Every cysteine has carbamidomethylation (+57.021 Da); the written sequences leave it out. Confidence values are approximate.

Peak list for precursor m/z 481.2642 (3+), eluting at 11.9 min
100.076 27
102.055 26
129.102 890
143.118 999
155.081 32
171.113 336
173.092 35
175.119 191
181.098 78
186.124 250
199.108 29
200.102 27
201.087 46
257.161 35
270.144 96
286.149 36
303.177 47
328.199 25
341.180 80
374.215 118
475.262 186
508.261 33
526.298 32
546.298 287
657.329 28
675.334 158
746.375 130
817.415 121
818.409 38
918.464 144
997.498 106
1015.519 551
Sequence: AVAGKPTAAEATAQR (near certain, 99%)
Calculated monoisotopic mass: 1440.7685 Da
Precursor error: +1.6 ppm
Precursor neutral mass: 1440.771 Da
Order not shown by the fragments: A1-V2, A3-K5, A9-E10
Fragment matches: {"143.118": "a2", "1015.519": "y10", "171.113": "b2", "546.298": "y5", "186.124": "internal-GK", "175.119": "y1", "475.262": "y4", "918.464": "y9", "746.375": "y7", "817.415": "y8", "374.215": "y3", "997.498": "y10-H2O", "270.144": "internal-PTA", "341.180": "internal-PTAA", "181.098": "internal-PT-H2O", "303.177": "y2", "201.087": "internal-AE", "286.149": "y2-NH3", "173.092": "internal-TA", "257.161": "internal-AGK", "508.261": "y10++", "155.081": "internal-TA-H2O", "199.108": "internal-PT", "657.329": "y6-H2O", "200.102": "internal-AQ", "102.055": "Imm-E"}

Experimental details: The origin of the sample is Hyphomicrobium sp. MC8b. The sample: strain: MC8b; material: cells; medium: mineral minimal medium; time: exponential phase; genome: PRJEB40967. Protease: trypsin. The mass spectrometer used for acquisition was Q Exactive HF.